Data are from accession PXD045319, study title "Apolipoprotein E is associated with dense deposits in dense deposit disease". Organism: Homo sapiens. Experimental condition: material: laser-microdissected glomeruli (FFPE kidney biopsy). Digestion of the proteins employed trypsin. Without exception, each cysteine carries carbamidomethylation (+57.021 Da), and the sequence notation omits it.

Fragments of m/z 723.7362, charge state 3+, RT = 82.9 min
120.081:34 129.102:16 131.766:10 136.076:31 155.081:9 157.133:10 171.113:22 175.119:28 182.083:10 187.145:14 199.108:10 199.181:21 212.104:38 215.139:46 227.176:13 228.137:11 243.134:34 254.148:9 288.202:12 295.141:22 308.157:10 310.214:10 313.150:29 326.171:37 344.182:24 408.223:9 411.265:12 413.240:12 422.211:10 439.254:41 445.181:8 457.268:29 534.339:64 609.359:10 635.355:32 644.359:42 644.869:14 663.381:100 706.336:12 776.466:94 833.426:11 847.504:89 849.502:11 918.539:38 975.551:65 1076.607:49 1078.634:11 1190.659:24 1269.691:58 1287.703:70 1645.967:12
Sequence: Q[+0.9840]LTLLGGPTPNTGAALEFVLR
Certainty: 99%
PTMs: deamidation on Q1
Calculated monoisotopic mass: 2168.1841 Da
Error: +1.2 ppm
Bonds covered: 14 of 20
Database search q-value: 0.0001
Observed mass: 2168.187 Da
Peak labels: {"imm(F)": 120.081, "int GP": 155.081, "int LG": 171.113, "y(1)": 175.119, "int PT": 199.108, "int LL-CO": 199.181, "int PN": 212.104, "a(2)": 215.139, "int LL": 227.176, "b(2)": 243.134, "y(2)": 288.202, "int TPN-H2O": 295.141, "int TPN": 313.150, "b(3)-H2O": 326.171, "b(3)": 344.182, "b(4)-H2O": 439.254, "b(4)": 457.268, "y(4)": 534.339, "b(6)-H2O": 609.359, "y(12)-H2O 2+": 635.355, "y(12) 2+": 644.359, "y(5)": 663.381, "y(6)": 776.466, "y(7)": 847.504, "y(8)": 918.539, "y(9)": 975.551, "y(10)": 1076.607, "y(11)": 1190.659, "y(12)-H2O": 1269.691, "y(12)": 1287.703}